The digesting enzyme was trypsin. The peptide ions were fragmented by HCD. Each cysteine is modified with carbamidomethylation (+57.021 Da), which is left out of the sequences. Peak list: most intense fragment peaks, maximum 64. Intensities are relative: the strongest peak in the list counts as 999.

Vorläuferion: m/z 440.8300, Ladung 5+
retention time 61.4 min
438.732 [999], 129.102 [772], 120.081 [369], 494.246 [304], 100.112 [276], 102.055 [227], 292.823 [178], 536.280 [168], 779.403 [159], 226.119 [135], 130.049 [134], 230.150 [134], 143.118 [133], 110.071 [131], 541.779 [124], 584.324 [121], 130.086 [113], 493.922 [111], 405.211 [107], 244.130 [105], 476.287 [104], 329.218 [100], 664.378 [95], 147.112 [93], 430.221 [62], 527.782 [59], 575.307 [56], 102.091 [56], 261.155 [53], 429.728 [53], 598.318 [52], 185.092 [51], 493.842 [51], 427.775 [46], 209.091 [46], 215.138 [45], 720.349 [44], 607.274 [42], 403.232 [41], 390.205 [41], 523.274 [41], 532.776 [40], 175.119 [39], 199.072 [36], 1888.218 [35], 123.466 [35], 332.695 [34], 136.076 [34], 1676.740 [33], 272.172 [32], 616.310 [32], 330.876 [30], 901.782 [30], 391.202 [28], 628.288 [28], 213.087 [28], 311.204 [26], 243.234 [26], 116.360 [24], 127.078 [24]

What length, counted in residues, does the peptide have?
Residue count: 18.

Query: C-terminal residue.
Lysine, symbol K.

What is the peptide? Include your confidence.
TKVFKDFSELEPDKFQNK
Est. probability: 0.99
Alternative assignments: none found

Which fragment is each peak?
imm(E) 102.06; imm(F) 120.08; y1-H2O 129.10; y1-NH3 130.09; y1 147.11; int PD-CO 185.09; int PD 213.09; b2 230.15; y2-NH3 244.13; y2 261.16; y7+++ 292.82; b3-H2O 311.20; b3 329.22; y5++ 332.70; y6++ 390.21; y7-H2O++ 429.73; y7-NH3++ 430.22; y7++ 438.73; b4 476.29; y8-H2O++ 494.25; b9-H2O++ 532.78; y4 536.28; b9++ 541.78; b10++ 598.32; int PDKFQ 616.31; y5 664.38; y6 779.40

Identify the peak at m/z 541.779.
The signal at m/z 541.779 corresponds to b9++, namely the first 9 residues (TKVFKDFSE), charge 2+.